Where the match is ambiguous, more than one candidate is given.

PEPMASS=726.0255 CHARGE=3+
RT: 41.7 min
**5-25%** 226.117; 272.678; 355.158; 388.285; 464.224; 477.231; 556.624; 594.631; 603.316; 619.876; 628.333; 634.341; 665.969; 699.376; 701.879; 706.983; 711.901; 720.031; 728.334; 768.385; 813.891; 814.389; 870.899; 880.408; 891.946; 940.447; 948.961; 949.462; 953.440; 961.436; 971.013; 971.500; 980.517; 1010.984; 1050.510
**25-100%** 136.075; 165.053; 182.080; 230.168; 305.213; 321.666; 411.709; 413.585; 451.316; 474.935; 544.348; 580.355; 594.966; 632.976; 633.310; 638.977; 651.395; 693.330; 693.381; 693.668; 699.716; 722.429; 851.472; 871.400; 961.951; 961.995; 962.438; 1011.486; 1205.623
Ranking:
1. (+304.21)-RT(+79.97)PTMPQEEAAEK(+304.21), probability 0.99
Modifications: a TMTpro tag on the N-terminus, phosphorylation on T2 and a TMTpro tag on K13
Error: -15.9 ppm
Matched intensity: 26%
Backbone bonds with an ion: 8 of 12
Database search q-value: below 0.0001
Stretches of unproven order: R1-T2, P3-M5, P6-Q7
Peak annotations: 451.316: y(1) | 580.355: y(2) | 651.395: y(3) | 722.429: y(4) | 851.472: y(5) | 980.517: y(6) | 1205.623: y(8) | 603.316: y(8)++ | 321.666: b(2)++ | 544.348: b(2)-H3PO4 | 272.678: b(2)-H3PO4++ | 411.709: b(4)-H2O++ | 477.231: b(5)-H2O++ | 1050.510: b(6)-H2O | 720.031: p-H2O+++ | 355.158: PQE internal | 305.213: whole tag

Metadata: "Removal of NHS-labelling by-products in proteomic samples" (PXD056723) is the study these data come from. Species listed for the study: Homo sapiens and Bos taurus. Sample conditions: strain: Expi293; material: cell line tryptic peptides; treatment: pooled quench conditions; extract: phosphopeptide enriched (Zr IMAC); pooled channels: Tris, hydroxylamine, methylamine quench. The sample was digested using trypsin. Instrument = Orbitrap Ascend; fragmentation = HCD.